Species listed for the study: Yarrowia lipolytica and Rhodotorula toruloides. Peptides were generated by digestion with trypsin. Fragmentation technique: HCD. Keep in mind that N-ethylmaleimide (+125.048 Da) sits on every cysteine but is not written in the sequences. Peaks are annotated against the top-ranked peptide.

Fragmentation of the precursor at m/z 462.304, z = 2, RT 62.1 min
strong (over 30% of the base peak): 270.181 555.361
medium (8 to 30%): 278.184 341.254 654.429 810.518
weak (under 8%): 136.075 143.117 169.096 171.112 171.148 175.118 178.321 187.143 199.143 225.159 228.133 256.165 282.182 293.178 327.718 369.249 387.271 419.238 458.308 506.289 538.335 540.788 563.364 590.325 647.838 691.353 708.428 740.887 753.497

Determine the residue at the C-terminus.
Arginine, i.e. R.

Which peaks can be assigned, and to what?
143.12 = a2, 169.10 = internal PA, 171.11 = b2, 171.15 = internal VV-CO, 175.12 = y1, 199.14 = internal VV, 256.17 = internal GVV, 270.18 = b3, 278.18 = y5++, 282.18 = internal PAL, 327.72 = y6++, 341.25 = a4, 369.25 = b4, 387.27 = y3, 458.31 = y4, 538.34 = y5-NH3, 555.36 = y5, 654.43 = y6, 753.50 = y7, 810.52 = y8

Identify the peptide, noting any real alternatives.
LGVVPALVR (prob. 0.99)

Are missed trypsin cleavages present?
No site was missed.

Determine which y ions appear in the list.
y1, y3, y4, y5, y6, y7 and y8.